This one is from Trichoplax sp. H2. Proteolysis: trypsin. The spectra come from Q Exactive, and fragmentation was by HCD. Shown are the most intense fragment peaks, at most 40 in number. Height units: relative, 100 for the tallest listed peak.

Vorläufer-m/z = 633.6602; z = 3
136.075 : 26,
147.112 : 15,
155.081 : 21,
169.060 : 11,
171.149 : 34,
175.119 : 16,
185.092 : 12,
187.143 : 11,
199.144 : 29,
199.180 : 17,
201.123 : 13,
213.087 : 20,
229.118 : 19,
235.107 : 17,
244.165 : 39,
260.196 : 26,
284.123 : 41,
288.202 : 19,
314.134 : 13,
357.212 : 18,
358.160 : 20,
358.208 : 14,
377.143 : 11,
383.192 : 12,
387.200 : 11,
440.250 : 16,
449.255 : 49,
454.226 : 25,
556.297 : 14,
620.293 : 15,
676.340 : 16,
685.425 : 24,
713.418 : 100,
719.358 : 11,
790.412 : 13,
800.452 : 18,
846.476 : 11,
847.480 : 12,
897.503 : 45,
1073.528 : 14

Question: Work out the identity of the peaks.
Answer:
136.075: Y immonium
147.112: y1
171.149: a2
199.144: b2
244.165: y2
284.123: int PGE
314.134: int PDT
358.160: int VEE
358.208: y3
440.250: y8-H2O^2+
449.255: y8^2+
556.297: b5
685.425: y6
719.358: b6
800.452: y7
897.503: y8

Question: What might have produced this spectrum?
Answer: VVVEEYPGEPDTLLNPK - 0.99